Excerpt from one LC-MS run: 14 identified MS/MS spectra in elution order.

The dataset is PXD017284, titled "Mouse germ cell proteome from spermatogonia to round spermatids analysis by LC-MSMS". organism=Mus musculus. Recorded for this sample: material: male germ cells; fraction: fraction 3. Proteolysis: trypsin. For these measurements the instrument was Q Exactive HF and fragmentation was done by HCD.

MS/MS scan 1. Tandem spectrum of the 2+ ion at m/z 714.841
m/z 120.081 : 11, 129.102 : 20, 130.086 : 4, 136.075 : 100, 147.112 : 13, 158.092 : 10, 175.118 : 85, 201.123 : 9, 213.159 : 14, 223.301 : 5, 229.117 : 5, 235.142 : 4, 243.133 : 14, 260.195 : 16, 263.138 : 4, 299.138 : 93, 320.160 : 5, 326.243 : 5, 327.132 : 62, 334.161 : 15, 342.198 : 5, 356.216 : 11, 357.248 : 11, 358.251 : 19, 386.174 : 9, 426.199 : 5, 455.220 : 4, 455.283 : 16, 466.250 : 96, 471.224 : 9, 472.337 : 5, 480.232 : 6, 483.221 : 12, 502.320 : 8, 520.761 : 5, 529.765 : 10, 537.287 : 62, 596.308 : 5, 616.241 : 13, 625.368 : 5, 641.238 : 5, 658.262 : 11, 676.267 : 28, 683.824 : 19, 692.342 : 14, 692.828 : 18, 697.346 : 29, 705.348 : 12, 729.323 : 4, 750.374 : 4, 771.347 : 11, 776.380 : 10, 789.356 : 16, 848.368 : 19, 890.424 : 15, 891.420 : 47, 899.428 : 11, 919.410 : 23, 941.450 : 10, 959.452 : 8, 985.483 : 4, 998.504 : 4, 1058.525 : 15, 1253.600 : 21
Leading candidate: YYVTIIDAPGHR + an aluminium ion in place of three protons (+23.958 Da) (site open)
Conf.: 90%
Protein: Elongation factor 1-alpha 1 (Eef1a1, P10126)
Neutral mass: 1427.667 Da
Fragment annotation: 136.075: Imm-Y | 158.092: y1-NH3 | 175.118: y1 | 201.123: int(VT) | 235.142: int(YV-CO) | 263.138: int(YV) | 299.138: a2 | 327.132: b2 | 386.174: y7-H2O^2+ | 426.199: b3 | 466.250: y4 | 537.287: y5 | 658.262: y6-H2O | 676.267: y6 | 771.347: y7-H2O | 789.356: y7 | 985.483: y9-H2O

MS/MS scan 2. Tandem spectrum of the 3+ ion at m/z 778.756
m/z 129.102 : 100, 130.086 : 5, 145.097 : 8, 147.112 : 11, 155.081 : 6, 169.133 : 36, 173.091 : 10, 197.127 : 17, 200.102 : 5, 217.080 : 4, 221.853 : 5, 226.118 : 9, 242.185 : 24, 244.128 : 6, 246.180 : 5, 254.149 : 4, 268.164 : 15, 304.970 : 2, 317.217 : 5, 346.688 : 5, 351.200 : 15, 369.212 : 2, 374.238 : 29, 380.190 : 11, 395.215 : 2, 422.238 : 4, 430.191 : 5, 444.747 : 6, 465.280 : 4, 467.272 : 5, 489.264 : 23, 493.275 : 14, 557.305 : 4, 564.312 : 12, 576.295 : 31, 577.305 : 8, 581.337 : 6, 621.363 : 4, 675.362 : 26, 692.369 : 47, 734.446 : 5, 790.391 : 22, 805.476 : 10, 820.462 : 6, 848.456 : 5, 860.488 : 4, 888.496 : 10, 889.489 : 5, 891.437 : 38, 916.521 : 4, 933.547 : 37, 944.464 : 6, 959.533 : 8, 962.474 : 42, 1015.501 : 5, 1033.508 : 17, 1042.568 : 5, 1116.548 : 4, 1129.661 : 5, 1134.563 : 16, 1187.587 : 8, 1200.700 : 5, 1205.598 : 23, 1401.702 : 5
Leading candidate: LKPPANIAQPVATAATDVSN[Deamidated]GAVK
Conf.: 99%
Molecular formula: C102H172N28O34
Bond coverage: 17 of 23
Protein: Protein strawberry notch homolog 1 (Sbno1, Q689Z5)
Neutral mass: 2333.246 Da
Fragment annotation: 129.102: y1-H2O | 130.086: y1-NH3 | 145.097: int(AT-CO) | 147.112: y1 | 155.081: int(AT-H2O) | 169.133: int(PV-CO) | 173.091: int(AT) | 197.127: int(PV) | 200.102: int(AQ) | 217.080: int(TD) | 226.118: int(QP) | 242.185: b2 | 244.128: int(ATA) | 246.180: y2 | 268.164: int(PVA) | 317.217: y3 | 369.212: int(PVAT) | 374.238: y4 | 380.190: int(PPAN) | 467.272: b9^2+ | 489.264: y5 | 493.275: int(PPANI) | 564.312: int(PPANIA) | 576.295: y6 | 621.363: b6 | 675.362: y7 | 734.446: b7 | 790.391: y8 | 891.437: y9 | 916.521: b9-NH3 | 933.547: b9 | 944.464: y10-H2O | 962.474: y10 | 1015.501: y11-H2O | 1033.508: y11 | 1116.548: y12-H2O | 1129.661: b11 | 1134.563: y12 | 1187.587: y13-H2O | 1200.700: b12 | 1205.598: y13 | 1401.702: y15

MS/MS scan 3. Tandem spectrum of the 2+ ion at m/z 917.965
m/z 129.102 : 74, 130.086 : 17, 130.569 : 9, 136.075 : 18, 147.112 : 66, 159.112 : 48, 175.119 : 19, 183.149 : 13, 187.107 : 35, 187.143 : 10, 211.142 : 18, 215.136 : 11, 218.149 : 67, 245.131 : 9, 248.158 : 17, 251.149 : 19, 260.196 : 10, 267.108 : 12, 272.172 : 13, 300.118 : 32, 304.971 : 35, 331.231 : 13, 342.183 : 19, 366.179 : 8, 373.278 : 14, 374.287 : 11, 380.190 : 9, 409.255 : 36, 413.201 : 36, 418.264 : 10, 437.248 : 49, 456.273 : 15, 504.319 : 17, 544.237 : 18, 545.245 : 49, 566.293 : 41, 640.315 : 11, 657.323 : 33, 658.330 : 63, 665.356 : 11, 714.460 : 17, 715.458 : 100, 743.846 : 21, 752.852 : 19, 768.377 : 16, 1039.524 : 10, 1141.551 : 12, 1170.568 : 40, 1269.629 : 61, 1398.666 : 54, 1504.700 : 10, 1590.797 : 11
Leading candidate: SVLHEVMEQQTLSIAK plus a sodium ion in place of a proton (+21.982 Da), site not determined
Conf.: 90%
Protein: DNA replication licensing factor MCM4 (Mcm4, P49717)
Neutral mass: 1833.915 Da
Fragment annotation: 129.102: y1-H2O | 130.086: y1-NH3 | 147.112: y1 | 159.112: a2 | 187.107: b2 | 187.143: int(TL-CO) | 215.136: int(TL) | 218.149: y2 | 251.149: int(LH) | 267.108: int(HE) | 331.231: y3 | 380.190: int(LHE) | 409.255: a4 | 418.264: y4 | 437.248: b4 | 566.293: b5 | 665.356: b6 | 743.846: b13-H2O^2+ | 752.852: b13^2+ | 768.377: y13^2+ | 1039.524: y9 | 1170.568: y10 | 1269.629: y11 | 1398.666: y12 | 1504.700: b13

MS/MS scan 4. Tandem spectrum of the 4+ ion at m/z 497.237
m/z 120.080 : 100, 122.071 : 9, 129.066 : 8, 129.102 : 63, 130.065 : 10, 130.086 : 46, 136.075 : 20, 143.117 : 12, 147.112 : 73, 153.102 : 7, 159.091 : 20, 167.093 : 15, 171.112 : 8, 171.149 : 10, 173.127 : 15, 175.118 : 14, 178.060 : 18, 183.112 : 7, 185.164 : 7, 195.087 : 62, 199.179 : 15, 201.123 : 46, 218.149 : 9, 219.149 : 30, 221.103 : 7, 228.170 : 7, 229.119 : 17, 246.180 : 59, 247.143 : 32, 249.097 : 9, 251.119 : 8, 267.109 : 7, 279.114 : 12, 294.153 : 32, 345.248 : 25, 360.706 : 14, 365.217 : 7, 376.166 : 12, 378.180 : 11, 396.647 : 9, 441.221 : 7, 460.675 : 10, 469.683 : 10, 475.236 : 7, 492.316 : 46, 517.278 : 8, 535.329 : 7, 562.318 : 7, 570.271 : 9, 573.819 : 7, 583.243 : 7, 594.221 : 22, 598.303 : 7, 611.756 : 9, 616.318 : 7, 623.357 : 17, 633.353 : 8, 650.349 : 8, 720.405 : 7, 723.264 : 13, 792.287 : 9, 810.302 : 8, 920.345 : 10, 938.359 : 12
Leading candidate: GHVFEESQVAGTPMFVVK with an aluminium ion in place of three protons (+23.958 Da) (unlocalised)
Conf.: 90%
Protein: Elongation factor 2 (Eef2, P58252)
Neutral mass: 1984.919 Da
Fragment annotation: 120.080: Imm-F | 129.066: int(AG) | 129.102: y1-H2O | 130.086: y1-NH3 | 143.117: int(VA-CO) | 147.112: y1 | 167.093: a2 | 171.112: int(VA) | 173.127: y3^2+ | 195.087: b2 | 219.149: int(VF-CO) | 228.170: y2-H2O | 246.180: y2 | 247.143: int(VF) | 251.119: int(MF-CO) | 279.114: int(MF) | 294.153: b3 | 345.248: y3 | 360.706: y6^2+ | 376.166: int(PMF) | 378.180: int(MFV) | 396.647: b7-H2O^2+ | 441.221: b4 | 460.675: b8-H2O^2+ | 469.683: b8^2+ | 475.236: int(PMFV) | 492.316: y4 | 583.243: b11^2+ | 594.221: b5 | 623.357: y5 | 720.405: y6 | 723.264: b6 | 792.287: b7-H2O | 810.302: b7 | 920.345: b8-H2O | 938.359: b8

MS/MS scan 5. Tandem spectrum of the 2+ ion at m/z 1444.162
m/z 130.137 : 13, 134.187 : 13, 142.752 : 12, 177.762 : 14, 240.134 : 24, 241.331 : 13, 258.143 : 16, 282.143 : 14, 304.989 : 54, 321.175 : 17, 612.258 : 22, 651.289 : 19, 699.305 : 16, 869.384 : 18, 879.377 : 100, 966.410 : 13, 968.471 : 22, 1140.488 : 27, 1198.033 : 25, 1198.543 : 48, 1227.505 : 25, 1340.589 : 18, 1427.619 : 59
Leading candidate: ASVFSPPSSQDSGLVSLSSSSPMSNESSK selected as M+1
Conf.: 90%
Molecular formula: C119H192N32O49S
Bond coverage: 10 of 28
Protein: Doublesex- and mab-3-related transcription factor 1 (Dmrt1, Q9QZ59)
Neutral mass: 2886.309 Da (M+1 peak)
Fragment annotation: 240.134: b3-H2O | 258.143: b3 | 282.143: int(SPP) | 321.175: y3 | 612.258: int(PPSSQD) | 651.289: y6 | 879.377: y8 | 966.410: y9 | 1140.488: y11 | 1198.033: y24^2+ | 1198.543: y24^2+ M+1 | 1227.505: y12 | 1340.589: y13 | 1427.619: y14

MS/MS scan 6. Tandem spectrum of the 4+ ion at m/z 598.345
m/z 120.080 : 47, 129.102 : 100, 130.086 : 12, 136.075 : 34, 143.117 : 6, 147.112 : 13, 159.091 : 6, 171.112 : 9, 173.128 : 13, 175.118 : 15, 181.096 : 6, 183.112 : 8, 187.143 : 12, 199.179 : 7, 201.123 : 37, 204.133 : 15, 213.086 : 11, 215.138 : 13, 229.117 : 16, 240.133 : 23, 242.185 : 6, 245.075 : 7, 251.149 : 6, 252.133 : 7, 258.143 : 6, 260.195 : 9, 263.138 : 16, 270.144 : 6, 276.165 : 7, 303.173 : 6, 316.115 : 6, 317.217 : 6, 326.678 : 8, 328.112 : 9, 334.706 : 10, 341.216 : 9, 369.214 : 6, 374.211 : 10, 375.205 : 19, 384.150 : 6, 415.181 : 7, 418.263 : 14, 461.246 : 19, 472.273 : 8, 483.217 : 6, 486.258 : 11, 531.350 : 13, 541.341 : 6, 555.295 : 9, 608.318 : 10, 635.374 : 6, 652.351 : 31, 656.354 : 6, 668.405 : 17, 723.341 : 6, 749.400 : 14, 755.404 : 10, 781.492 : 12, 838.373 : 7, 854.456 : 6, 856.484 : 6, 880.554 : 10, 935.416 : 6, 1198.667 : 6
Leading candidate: VEKEPTAVLKDEAVVLHLTLGK selected as M+1
Conf.: 99%
Molecular formula: C108H185N27O33
Bond coverage: 11 of 21
Protein: HEAT repeat-containing protein 1 (Heatr1, G3X9B1)
Neutral mass: 2389.351 Da (M+1 peak)
Fragment annotation: 129.102: y1-H2O | 130.086: y1-NH3 | 147.112: y1 | 201.123: a2 | 204.133: y2 | 229.117: b2 | 252.133: int(PTA-H2O) | 270.144: int(PTA) | 316.115: int(DEA) | 317.217: y3 | 334.706: y6^2+ | 369.214: int(PTAV) | 415.181: int(DEAV) | 418.263: y4 | 486.258: b4 | 531.350: y5 | 635.374: y18^3+ | 668.405: y6 | 755.404: b14^2+ | 781.492: y7 | 854.456: b8 | 880.554: y8

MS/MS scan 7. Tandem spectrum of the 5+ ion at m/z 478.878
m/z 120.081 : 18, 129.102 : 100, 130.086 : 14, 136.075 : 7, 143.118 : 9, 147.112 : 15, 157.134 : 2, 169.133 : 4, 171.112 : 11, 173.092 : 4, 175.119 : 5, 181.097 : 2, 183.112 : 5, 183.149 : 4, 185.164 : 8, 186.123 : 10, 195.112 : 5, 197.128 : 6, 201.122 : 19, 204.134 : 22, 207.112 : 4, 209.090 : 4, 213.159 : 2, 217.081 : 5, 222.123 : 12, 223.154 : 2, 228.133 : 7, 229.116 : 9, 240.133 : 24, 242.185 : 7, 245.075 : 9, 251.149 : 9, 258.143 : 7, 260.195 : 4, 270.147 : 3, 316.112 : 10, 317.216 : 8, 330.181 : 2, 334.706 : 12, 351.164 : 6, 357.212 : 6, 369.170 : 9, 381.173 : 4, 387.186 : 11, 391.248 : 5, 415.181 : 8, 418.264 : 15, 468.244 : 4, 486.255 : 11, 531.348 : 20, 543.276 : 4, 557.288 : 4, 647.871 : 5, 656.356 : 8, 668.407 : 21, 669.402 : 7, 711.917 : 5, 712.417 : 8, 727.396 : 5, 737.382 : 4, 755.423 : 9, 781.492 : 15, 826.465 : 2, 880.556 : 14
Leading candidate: VEKEPTAVLKDEAVVLHLTLGK selected as M+1
Conf.: 99%
Molecular formula: C108H185N27O33
Bond coverage: 13 of 21
Protein: HEAT repeat-containing protein 1 (Heatr1, G3X9B1)
Neutral mass: 2389.354 Da (M+1 peak)
Fragment annotation: 129.102: y1-H2O | 130.086: y1-NH3 | 147.112: y1 | 186.123: y2-H2O | 201.122: a2 | 204.134: y2 | 229.116: b2 | 316.112: int(DEA) | 317.216: y3 | 334.706: y6^2+ | 357.212: b3 | 387.186: int(EKE) | 391.248: y7^2+ | 415.181: int(DEAV) | 418.264: y4 | 468.244: b4-H2O | 486.255: b4 | 531.348: y5 | 647.871: y12^2+ | 668.407: y6 | 711.917: y13^2+ | 712.417: y13^2+ M+1 | 737.382: b7-H2O | 781.492: y7 | 880.556: y8

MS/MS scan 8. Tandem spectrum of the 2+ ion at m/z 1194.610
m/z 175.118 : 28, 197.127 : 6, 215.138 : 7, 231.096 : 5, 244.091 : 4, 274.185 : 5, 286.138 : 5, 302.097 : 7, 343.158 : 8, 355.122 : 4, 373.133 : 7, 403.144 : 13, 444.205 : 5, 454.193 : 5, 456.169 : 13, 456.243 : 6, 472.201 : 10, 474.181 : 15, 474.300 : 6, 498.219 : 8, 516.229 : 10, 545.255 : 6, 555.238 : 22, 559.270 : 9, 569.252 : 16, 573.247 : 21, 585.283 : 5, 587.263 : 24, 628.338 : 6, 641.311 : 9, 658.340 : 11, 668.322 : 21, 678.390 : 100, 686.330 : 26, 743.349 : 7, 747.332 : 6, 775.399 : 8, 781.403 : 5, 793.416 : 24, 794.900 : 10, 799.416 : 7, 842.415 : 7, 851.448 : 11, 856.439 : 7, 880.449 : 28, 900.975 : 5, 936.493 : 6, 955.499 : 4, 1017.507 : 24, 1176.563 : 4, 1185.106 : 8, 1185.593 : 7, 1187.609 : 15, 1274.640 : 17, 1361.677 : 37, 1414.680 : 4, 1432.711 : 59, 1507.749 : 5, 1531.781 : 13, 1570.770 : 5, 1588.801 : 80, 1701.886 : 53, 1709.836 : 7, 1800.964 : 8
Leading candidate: ITEGDAVIGVASSGLHSN[Deamidated]GFSLVR selected as M+1
Conf.: 90%
Molecular formula: C103H167N29O36
Bond coverage: 17 of 23
Protein: Trifunctional purine biosynthetic protein adenosine-3 (Gart, Q64737)
Neutral mass: 2387.205 Da (M+1 peak)
Fragment annotation: 175.118: y1 | 197.127: b2-H2O | 215.138: b2 | 231.096: int(TE) | 244.091: int(GDA) | 274.185: y2 | 286.138: int(DAV) | 302.097: int(EGD) | 343.158: int(GDAV) | 373.133: int(EGDA) | 403.144: int(TEGD) | 474.300: y4 | 498.219: b5-H2O | 516.229: b5 | 559.270: a6 | 569.252: b6-H2O | 587.263: b6 | 658.340: a7 | 668.322: b7-H2O | 678.390: y6 | 686.330: b7 | 775.399: y7-H2O | 781.403: b8-H2O | 793.416: y7 | 794.900: y16^2+ | 799.416: b8 | 851.448: y17^2+ | 856.439: b9 | 880.449: y8 | 900.975: y18^2+ | 936.493: y19^2+ | 955.499: b10 | 1017.507: y9 | 1185.106: p-H2O^2+ | 1185.593: p-NH3^2+ | 1187.609: y11 | 1274.640: y12 | 1361.677: y13 | 1432.711: y14 | 1531.781: y15 | 1570.770: y16-H2O | 1588.801: y16 | 1701.886: y17 | 1709.836: b18 | 1800.964: y18

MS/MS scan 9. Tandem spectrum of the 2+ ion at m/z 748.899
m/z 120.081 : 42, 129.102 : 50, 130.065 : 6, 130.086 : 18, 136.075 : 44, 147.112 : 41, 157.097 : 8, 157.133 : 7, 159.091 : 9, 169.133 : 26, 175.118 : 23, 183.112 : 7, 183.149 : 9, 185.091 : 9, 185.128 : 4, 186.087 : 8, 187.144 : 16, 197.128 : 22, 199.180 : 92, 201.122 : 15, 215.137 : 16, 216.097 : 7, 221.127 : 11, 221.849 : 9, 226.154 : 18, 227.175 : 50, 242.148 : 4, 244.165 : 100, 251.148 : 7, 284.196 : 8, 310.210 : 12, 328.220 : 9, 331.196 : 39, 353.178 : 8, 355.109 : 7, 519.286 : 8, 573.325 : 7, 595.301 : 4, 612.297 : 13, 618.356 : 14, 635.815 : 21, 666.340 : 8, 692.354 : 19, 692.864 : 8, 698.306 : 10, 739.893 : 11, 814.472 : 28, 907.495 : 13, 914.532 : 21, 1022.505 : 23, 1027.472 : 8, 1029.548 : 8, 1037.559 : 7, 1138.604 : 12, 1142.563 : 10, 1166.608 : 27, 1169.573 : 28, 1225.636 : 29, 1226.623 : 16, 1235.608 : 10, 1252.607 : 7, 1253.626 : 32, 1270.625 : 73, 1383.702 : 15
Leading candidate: ILTFDQLALESPK + a sodium ion in place of a proton (+21.982 Da) (site open)
Conf.: 90%
Protein: Large ribosomal subunit protein eL18 (Rpl18, P35980)
Neutral mass: 1495.783 Da
Fragment annotation: 120.081: Imm-F | 129.102: y1-H2O | 130.086: y1-NH3 | 147.112: y1 | 157.097: int(SP-CO) | 157.133: int(LA-CO) | 185.091: int(SP) | 185.128: int(LA) | 187.144: int(LT-CO) | 197.128: int(LT-H2O) | 199.180: a2 | 215.137: int(LT) | 226.154: y2-H2O | 227.175: b2 | 242.148: int(QL) | 244.165: y2 | 310.210: b3-H2O | 328.220: b3 | 331.196: y3 | 573.325: y5 | 612.297: b5 | 635.815: y11^2+ | 692.354: y12^2+ | 739.893: p-H2O^2+ | 1022.505: y9 | 1037.559: b9 | 1138.604: a10 | 1166.608: b10 | 1169.573: y10 | 1225.636: a11 | 1235.608: b11-H2O | 1252.607: y11-H2O | 1253.626: b11 | 1270.625: y11 | 1383.702: y12

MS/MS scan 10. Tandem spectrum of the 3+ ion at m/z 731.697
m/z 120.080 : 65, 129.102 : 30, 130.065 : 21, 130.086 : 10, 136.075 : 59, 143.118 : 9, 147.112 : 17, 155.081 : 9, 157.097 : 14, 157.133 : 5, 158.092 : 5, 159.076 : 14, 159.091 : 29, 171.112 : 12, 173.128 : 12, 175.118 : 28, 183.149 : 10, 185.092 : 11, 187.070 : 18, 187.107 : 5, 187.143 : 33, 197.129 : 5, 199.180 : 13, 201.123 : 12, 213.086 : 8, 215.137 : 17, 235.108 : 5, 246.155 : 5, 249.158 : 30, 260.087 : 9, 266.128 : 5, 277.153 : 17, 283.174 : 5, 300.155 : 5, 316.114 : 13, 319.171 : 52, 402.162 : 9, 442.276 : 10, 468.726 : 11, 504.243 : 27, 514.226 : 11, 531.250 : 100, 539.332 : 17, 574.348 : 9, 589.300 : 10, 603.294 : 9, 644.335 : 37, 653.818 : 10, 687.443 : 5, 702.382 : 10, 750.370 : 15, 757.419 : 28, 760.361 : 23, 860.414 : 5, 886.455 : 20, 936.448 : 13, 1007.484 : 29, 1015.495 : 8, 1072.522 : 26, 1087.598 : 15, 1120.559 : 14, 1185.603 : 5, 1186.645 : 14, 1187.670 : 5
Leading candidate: LGHSHAFWALGEELLPDSGR selected as M+1
Conf.: 99%
Molecular formula: C99H146N28O29
Bond coverage: 13 of 19
Protein: Interferon regulatory factor 3 (Irf3, P70671)
Neutral mass: 2192.069 Da (M+1 peak)
Fragment annotation: 120.080: Imm-F | 143.118: a2 | 158.092: y1-NH3 | 159.076: int(GE-CO) | 159.091: Imm-W | 171.112: b2 | 175.118: y1 | 185.092: int(PD-CO) | 187.070: int(GE) | 213.086: int(PD) | 260.087: int(DSG) | 266.128: y5^2+ | 300.155: int(LGE) | 316.114: int(GEE) | 319.171: y3 | 468.726: b8^2+ | 504.243: b9^2+ | 514.226: y5-NH3 | 531.250: y5 | 589.300: b11^2+ | 603.294: b6 | 644.335: y6 | 653.818: b12^2+ | 750.370: b7 | 757.419: y7 | 886.455: y8 | 936.448: b8 | 1007.484: b9 | 1015.495: y9 | 1072.522: y10 | 1120.559: b10 | 1185.603: y11

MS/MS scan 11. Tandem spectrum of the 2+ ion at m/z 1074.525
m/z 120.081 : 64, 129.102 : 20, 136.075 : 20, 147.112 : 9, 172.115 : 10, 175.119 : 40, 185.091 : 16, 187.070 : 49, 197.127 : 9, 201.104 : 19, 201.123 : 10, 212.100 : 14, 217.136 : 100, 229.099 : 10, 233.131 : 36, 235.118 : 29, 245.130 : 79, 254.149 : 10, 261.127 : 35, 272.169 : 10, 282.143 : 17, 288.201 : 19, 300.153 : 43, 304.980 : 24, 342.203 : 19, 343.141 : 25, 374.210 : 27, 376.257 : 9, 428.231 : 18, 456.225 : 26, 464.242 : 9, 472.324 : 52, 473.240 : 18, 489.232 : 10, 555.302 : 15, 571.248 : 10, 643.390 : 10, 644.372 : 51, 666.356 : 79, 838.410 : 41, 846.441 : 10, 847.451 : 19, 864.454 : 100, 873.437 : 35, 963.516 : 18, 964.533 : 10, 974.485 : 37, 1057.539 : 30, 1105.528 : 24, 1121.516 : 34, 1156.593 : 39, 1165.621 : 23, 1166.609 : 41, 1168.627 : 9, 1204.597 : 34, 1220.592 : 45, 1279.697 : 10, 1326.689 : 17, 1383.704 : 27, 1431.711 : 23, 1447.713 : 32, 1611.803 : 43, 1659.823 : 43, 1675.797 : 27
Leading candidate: MLLDPM[Oxidation]GGIVMTNDGN[Deamidated]AILR
Conf.: 95%
Molecular formula: C90H154N24O30S3
Bond coverage: 11 of 19
Protein: T-complex protein 1 subunit gamma (Cct3, P80318)
Neutral mass: 2147.035 Da
Fragment annotation: 175.119: y1 | 217.136: a2 | 245.130: b2 | 288.201: y2 | 300.153: int(N[Deamidated]AI) | 342.203: int(LLD) | 472.324: y4 | 473.240: b4 | 644.372: y6 | 838.410: y16^2+ | 873.437: y8 | 974.485: y9 | 1105.528: y10 | 1204.597: y11 | 1431.711: y14 | 1611.803: y16-CH4SO | 1675.797: y16

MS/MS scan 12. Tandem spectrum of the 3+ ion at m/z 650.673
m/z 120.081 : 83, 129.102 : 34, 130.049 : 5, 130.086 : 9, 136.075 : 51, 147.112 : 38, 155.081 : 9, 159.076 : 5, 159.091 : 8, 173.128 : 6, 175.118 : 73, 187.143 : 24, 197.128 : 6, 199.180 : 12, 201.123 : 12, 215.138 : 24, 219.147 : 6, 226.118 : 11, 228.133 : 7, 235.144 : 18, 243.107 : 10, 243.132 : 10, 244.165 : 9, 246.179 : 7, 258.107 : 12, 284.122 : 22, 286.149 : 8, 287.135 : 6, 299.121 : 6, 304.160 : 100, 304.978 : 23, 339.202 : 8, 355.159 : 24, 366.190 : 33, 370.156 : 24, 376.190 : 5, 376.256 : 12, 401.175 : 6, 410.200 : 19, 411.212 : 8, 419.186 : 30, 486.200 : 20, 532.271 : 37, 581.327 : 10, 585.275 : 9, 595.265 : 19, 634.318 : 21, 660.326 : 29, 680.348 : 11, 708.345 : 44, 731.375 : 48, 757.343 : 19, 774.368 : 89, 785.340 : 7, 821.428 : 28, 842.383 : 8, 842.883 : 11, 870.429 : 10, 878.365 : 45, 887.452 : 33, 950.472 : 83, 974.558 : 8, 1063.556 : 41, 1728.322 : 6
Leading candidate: TMHPQLLELLNQLDER
Conf.: 99%
Molecular formula: C84H140N24O27S
Bond coverage: 12 of 15
Protein: Hepatocyte growth factor-regulated tyrosine kinase substrate (Hgs, Q99LI8)
Neutral mass: 1948.997 Da
Fragment annotation: 175.118: y1 | 215.138: int(LE-CO) | 226.118: int(PQ) | 228.133: int(LN) | 243.107: int(NQ) | 243.132: int(LE) | 286.149: y2-H2O | 287.135: y2-NH3 | 304.160: y2 | 339.202: int(PQL) | 370.156: b3 | 401.175: y3-H2O | 419.186: y3 | 532.271: y4 | 581.327: int(PQLLE) | 595.265: b5 | 660.326: y5 | 680.348: a6 | 708.345: b6 | 757.343: y6-NH3 | 774.368: y6 | 821.428: b7 | 870.429: y7-NH3 | 887.452: y7 | 950.472: b8 | 1063.556: b9

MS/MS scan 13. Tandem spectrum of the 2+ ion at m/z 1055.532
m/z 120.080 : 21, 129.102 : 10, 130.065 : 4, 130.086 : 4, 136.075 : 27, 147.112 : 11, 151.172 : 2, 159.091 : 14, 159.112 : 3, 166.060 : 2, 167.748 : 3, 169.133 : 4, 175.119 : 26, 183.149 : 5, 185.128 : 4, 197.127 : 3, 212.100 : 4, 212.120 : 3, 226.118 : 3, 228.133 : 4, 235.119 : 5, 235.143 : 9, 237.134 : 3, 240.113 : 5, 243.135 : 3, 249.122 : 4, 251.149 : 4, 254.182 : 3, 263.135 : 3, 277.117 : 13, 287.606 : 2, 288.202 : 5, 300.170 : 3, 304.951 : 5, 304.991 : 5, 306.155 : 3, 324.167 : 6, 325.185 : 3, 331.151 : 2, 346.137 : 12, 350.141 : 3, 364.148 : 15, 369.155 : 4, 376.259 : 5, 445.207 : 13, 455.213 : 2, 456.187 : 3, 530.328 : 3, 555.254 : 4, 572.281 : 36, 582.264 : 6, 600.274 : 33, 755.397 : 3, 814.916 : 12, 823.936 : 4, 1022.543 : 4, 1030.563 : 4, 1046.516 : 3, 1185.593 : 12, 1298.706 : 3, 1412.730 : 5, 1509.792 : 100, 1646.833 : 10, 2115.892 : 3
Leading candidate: FESVHPNIYSIYELLER selected as M+1
Conf.: 98%
Molecular formula: C98H145N23O29
Bond coverage: 10 of 16
Protein: Arf-GAP with GTPase, ANK repeat and PH domain-containing protein 1 (Agap1, Q8BXK8)
Neutral mass: 2109.049 Da (M+1 peak)
Fragment annotation: 120.080: Imm-F | 136.075: Imm-Y | 175.119: y1 | 212.100: int(PN) | 228.133: int(NI) | 235.119: int(HP) | 237.134: int(VH) | 249.122: a2 | 277.117: b2 | 306.155: int(SVH-H2O) | 324.167: int(SVH) | 325.185: int(PNI) | 346.137: b3-H2O | 364.148: b3 | 445.207: b4-H2O | 530.328: y4 | 572.281: a5 | 582.264: b5-H2O | 600.274: b5 | 755.397: y12^2+ | 814.916: y13-H2O^2+ | 823.936: y13^2+ | 1022.543: y8 | 1046.516: p-NH3^2+ | 1185.593: y9 | 1298.706: y10 | 1412.730: y11 | 1509.792: y12 | 1646.833: y13

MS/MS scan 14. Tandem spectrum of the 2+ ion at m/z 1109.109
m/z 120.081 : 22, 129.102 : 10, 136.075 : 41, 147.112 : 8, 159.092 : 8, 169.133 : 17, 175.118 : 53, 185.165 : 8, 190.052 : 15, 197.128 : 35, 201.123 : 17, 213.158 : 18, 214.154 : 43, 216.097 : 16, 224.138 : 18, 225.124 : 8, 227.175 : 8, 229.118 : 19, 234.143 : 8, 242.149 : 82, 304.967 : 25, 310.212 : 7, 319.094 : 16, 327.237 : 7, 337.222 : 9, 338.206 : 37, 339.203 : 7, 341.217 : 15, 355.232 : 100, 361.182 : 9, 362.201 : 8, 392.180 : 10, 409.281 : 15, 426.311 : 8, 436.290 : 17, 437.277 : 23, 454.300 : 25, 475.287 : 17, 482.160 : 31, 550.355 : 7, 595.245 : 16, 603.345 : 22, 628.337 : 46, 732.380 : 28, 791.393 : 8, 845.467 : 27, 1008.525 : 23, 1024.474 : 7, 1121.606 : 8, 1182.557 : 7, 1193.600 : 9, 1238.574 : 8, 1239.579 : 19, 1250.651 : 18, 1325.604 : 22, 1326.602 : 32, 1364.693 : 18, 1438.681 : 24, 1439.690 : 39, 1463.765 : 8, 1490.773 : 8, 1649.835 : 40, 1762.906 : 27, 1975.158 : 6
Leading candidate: QLLVLGEVNELYLEQLQSK selected as M+1
Conf.: 99%
Molecular formula: C100H166N24O32
Bond coverage: 16 of 18
Protein: Hamartin (Tsc1, Q9EP53)
Neutral mass: 2216.203 Da (M+1 peak)
Fragment annotation: 129.102: y1-H2O | 136.075: Imm-Y | 147.112: y1 | 185.165: int(LV-CO) | 201.123: int(EV-CO) | 213.158: int(LV) | 214.154: a2 | 216.097: int(QS) | 224.138: b2-H2O | 225.124: b2-NH3 | 227.175: int(LL) | 229.118: int(EV) | 234.143: y2 | 242.149: b2 | 327.237: a3 | 337.222: b3-H2O | 338.206: b3-NH3 | 355.232: b3 | 362.201: y3 | 436.290: b4-H2O | 437.277: b4-NH3 | 454.300: b4 | 475.287: y4 | 550.355: b5-NH3 | 603.345: y5 | 732.380: y6 | 845.467: y7 | 1008.525: y8 | 1121.606: y9 | 1250.651: y10 | 1364.693: y11 | 1463.765: y12 | 1649.835: y14 | 1762.906: y15